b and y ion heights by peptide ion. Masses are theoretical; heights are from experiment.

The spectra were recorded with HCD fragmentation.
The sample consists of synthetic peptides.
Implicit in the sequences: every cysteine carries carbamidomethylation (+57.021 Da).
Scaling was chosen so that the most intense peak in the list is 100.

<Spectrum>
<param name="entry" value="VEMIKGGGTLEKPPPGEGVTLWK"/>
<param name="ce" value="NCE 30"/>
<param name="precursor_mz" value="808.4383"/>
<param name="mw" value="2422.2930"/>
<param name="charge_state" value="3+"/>
<mzs>590.822 1180.636 1243.672 1083.583 542.295 229.118 360.159 986.531 986.534 911.989 1115.577 976.036 333.192 670.866 473.243 493.769 493.771 147.113 654.869 1098.098 883.478 1046.061 873.450 1032.578 547.324 658.359 715.381 889.461 889.478 703.414 989.519 938.995 860.951 446.276 622.339 719.390 719.392 1162.620 1340.724</mzs>
<intensities>100.0 51.4 31.3 30.5 29.6 27.1 27.0 23.9 23.9 20.9 18.9 16.9 13.3 12.5 10.6 9.9 9.9 9.5 5.8 5.8 5.1 4.9 4.2 4.1 3.9 3.9 3.8 3.6 3.6 3.4 3.2 2.8 2.8 2.8 2.3 2.1 2.1 2.0 1.6</intensities>
<annotation>"y11++" "y11" "b12" "y10" "y10++" "b2" "b3" "y9" "b10" "y18++" "b11" "y19++" "y2" "b13++" "b4" "y9++" "b10++" "y1" "y12++" "y21++" "y17++" "b21++" "b9" "y20++" "y4" "b6" "b7" "b18++" "y8" "y6" "b20++" "b19++" "b17++" "y3" "b12++" "y13++" "b14++" "y22++" "b13"</annotation>
</Spectrum>

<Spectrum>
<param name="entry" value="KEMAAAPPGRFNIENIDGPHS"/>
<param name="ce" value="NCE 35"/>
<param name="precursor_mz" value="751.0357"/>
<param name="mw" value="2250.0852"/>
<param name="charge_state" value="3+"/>
<mzs>397.183 243.109 825.405 340.162 512.210 258.145 860.924 602.297 531.260 896.442 997.481 389.185 460.222 931.961 776.879 739.337 1156.593 625.294 868.380 813.906 1062.002 635.822 956.473 853.424 578.800 692.364</mzs>
<intensities>100.0 61.7 58.9 36.9 27.2 27.0 22.4 21.8 17.7 17.1 16.5 16.4 16.0 14.7 14.0 9.5 8.5 8.3 6.9 6.5 5.9 3.6 3.5 2.9 2.9 2.5</intensities>
<annotation>"y4" "y2" "y15++" "y3" "y5" "b2" "y16++" "b6" "b5" "y17++" "y19++" "b3" "b4" "y18++" "y14++" "y7" "b11" "y6" "y8" "b15++" "y20++" "b12++" "b18++" "b9" "b11++" "b13++"</annotation>
</Spectrum>

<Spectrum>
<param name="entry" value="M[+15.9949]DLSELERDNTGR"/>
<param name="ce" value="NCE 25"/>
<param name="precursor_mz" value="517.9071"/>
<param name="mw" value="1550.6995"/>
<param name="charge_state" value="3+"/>
<mzs>588.784 645.326 702.839 545.268 480.746 263.070 376.154 424.204 359.683 447.231 562.258 463.186 175.119 705.312 333.188 592.228</mzs>
<intensities>100.0 59.0 32.4 17.8 17.0 14.9 12.3 6.9 3.4 1.8 0.9 0.8 0.5 0.4 0.4 0.3</intensities>
<annotation>"y10++" "y11++" "y12++" "y9++" "y8++" "b2" "b3" "y7++" "y6++" "y4" "y5" "b4" "y1" "b6" "y3" "b5"</annotation>
</Spectrum>

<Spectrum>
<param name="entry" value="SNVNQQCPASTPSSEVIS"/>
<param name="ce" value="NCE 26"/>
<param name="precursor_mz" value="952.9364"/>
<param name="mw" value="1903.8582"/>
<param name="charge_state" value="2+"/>
<mzs>831.341 1074.531 718.362 1187.511 671.311 543.252 819.409 219.134 999.431 1086.463 1234.562 301.151 202.082 1587.670 415.194</mzs>
<intensities>100.0 89.8 78.0 70.8 52.7 50.0 44.1 38.5 26.6 25.5 25.2 21.7 19.1 18.4 17.6</intensities>
<annotation>"b7" "y11" "y7" "b11" "b6" "b5" "y8" "y2" "b9" "b10" "y12" "b3" "b2" "b15" "b4"</annotation>
</Spectrum>

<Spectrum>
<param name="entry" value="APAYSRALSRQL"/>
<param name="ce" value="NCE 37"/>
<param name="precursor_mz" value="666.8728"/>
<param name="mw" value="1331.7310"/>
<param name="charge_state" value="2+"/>
<mzs>169.097 537.296 601.325 687.415 240.134 631.354 917.484 616.378 830.452 646.331 465.778 503.294 547.309 132.102 260.160</mzs>
<intensities>100.0 99.9 68.6 59.3 50.5 31.3 25.5 22.2 21.0 19.7 18.7 16.1 15.6 13.0 12.0</intensities>
<annotation>"b2" "b10++" "b11++" "y6" "b3" "y11++" "b9" "y5" "b8" "b6" "y8++" "y4" "y9++" "y1" "y2"</annotation>
</Spectrum>

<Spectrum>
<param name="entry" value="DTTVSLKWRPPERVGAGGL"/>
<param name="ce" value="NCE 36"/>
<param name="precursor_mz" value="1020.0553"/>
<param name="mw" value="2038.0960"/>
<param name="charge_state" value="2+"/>
<mzs>952.521 318.130 629.373 217.082 504.230 417.198 855.468 189.123 132.102 246.145 159.095 962.542 897.487 647.854 711.902 931.488 374.203</mzs>
<intensities>100.0 39.0 35.5 32.8 20.2 14.3 11.8 10.5 9.4 8.5 6.8 6.8 5.5 5.5 5.3 5.2 4.2</intensities>
<annotation>"y10" "b3" "y7" "b2" "b5" "b4" "y9" "y2" "y1" "y3" "W immonium" "y18++" "b16++" "y12++" "y13++" "b8" "y5"</annotation>
</Spectrum>

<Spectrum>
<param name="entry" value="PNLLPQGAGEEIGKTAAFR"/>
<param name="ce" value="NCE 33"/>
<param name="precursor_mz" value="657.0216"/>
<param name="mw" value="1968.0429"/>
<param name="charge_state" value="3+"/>
<mzs>766.397 325.187 212.103 175.119 822.939 750.426 438.271 565.309 1306.675 848.462 1178.616 653.841 879.481 625.330 717.870 464.262 1249.654 322.187</mzs>
<intensities>100.0 66.8 50.3 20.6 14.7 14.1 11.0 10.6 10.5 10.0 8.0 7.8 6.2 5.7 5.2 4.7 4.1 3.8</intensities>
<annotation>"y15++" "b3" "b2" "y1" "y16++" "y7" "b4" "y5" "y13" "b9" "y11" "y13++" "y17++" "y12++" "y14++" "y4" "y12" "y2"</annotation>
</Spectrum>

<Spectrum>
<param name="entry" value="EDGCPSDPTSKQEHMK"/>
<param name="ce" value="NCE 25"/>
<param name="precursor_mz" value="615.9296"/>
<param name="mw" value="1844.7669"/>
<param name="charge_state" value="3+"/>
<mzs>692.830 801.356 543.274 644.304 462.129 600.788 245.077 858.869 772.845 761.241 1085.541 147.113</mzs>
<intensities>100.0 10.3 10.0 3.7 3.5 2.5 1.8 1.7 1.7 1.5 0.6 0.4</intensities>
<annotation>"y12++" "y14++" "y9++" "y11++" "b4" "y10++" "b2" "y15++" "y13++" "b7" "y9" "y1"</annotation>
</Spectrum>

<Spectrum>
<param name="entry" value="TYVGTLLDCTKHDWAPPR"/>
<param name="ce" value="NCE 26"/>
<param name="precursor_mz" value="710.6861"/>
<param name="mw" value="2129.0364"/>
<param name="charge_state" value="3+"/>
<mzs>883.936 933.470 265.118 855.425 748.359 691.817 804.901 626.341 369.224 364.187 175.119 878.427 634.304 439.717</mzs>
<intensities>100.0 80.8 59.4 18.0 17.0 13.4 13.2 9.9 9.4 9.0 4.5 4.2 3.4 2.9</intensities>
<annotation>"y15++" "y16++" "b2" "y14++" "y12++" "y11++" "y13++" "y5" "y3" "b3" "y1" "y7" "y10++" "y7++"</annotation>
</Spectrum>

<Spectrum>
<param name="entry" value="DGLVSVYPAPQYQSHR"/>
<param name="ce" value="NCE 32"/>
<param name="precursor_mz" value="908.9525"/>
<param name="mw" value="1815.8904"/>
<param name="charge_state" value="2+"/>
<mzs>1083.533 1246.596 286.140 915.443 1432.697 623.802 542.270 1345.665 986.480 385.208 472.240 175.119 690.332 399.210 527.268 1531.765 312.178 571.309 493.744 818.390 173.056 734.372 766.386 716.852</mzs>
<intensities>100.0 43.4 27.0 19.8 18.5 8.1 8.0 7.8 7.7 7.3 6.0 3.7 2.9 2.4 2.4 2.0 1.8 1.7 1.6 1.3 1.2 0.5 0.3 0.3</intensities>
<annotation>"y9" "y10" "b3" "y7" "y12" "y10++" "y9++" "y11" "y8" "b4" "b5" "y1" "y5" "y3" "y4" "y13" "y2" "b6" "y8++" "y6" "b2" "b7" "y13++" "y12++"</annotation>
</Spectrum>